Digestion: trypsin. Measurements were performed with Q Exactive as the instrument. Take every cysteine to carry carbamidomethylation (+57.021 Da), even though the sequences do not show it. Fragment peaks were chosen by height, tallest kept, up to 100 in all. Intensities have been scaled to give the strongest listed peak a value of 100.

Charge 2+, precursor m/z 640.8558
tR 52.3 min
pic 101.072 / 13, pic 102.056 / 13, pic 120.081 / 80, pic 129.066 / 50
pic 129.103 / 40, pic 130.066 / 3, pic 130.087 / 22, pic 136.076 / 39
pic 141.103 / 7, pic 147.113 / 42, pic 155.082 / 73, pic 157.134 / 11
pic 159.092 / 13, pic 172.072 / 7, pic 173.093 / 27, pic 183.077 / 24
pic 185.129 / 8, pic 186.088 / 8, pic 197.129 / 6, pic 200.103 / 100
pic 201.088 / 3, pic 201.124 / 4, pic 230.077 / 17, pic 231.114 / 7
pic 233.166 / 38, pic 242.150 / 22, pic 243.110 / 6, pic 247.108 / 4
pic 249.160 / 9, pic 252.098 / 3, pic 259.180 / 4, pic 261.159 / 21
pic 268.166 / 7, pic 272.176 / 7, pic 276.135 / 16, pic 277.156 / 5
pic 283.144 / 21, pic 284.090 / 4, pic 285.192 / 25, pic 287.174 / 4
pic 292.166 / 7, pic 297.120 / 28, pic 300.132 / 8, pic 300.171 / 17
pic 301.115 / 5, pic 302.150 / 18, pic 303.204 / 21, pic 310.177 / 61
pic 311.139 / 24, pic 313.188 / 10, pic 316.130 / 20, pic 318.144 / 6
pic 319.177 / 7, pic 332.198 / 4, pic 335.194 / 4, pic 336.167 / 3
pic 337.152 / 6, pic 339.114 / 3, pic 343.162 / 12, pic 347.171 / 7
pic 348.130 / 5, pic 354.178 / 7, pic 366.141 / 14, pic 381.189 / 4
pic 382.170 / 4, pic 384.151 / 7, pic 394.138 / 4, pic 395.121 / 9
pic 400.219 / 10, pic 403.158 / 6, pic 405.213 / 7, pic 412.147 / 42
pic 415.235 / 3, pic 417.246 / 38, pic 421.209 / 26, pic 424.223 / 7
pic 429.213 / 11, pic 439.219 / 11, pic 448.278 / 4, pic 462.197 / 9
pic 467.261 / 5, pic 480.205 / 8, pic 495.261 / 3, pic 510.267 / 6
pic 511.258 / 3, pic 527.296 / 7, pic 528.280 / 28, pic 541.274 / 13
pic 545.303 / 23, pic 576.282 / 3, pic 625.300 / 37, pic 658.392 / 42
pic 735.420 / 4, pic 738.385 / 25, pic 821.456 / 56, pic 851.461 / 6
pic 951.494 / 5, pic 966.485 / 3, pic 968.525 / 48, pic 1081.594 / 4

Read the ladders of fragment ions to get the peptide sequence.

Since the precursor at m/z 640.8558 has charge 2+, its neutral mass is 1279.697 Da.

y fragments, read from the C-terminus, starting with one water and one proton (19.018):
y1 147.113: +128.095 = K
y 303.204: +156.091 = a gap (could be R, or G + V, in either order)
y 417.246: +114.042 = N
y 545.303: +128.057 = Q
y 658.392: +113.089 = L/I
y 821.456: +163.064 = Y
y 968.525: +147.069 = F
y 1081.594: +113.069 = L/I
From the final y ion to the full peptide (MH+): 199.11 = a gap (could be A + Q, in either order)

b series, read from the N-terminus, beginning at a proton (1.007):
b 129.066: +128.059 = a gap (could be Q, or A + G, in either order)
b 200.103: +71.037 = A
b 313.188: +113.085 = L/I

From these steps alone: [128.059 Da]ALFYLQN[156.091 Da]K. Leu and Ile weigh the same, so both are written L.

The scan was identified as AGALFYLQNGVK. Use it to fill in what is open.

AG accounts for the 128.059 gap (calc. 128.059).
GV accounts for the 156.091 gap (calc. 156.090).
Its calculated mass is 1279.692 Da, and the precursor gives 1279.697.

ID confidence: confident, 99%
Fragment matches: 200.103 -> b3; 120.081 -> immonium F; 821.456 -> y7; 129.066 -> b2; 968.525 -> y8; 658.392 -> y6; 147.113 -> y1; 129.103 -> y1-H2O; 136.076 -> immonium Y; 417.246 -> y4; 528.280 -> y5-NH3; 285.192 -> y3-H2O; 545.303 -> y5; 130.087 -> y1-NH3; 242.150 -> internal GAL; 303.204 -> y3; 101.072 -> a2; 313.188 -> b4; 400.219 -> y4-NH3; 300.132 -> internal QNG; 424.223 -> internal LFY; 405.213 -> internal YLQ; 951.494 -> y8-NH3; 332.198 -> internal ALF; 1081.594 -> y9; 495.261 -> internal ALFY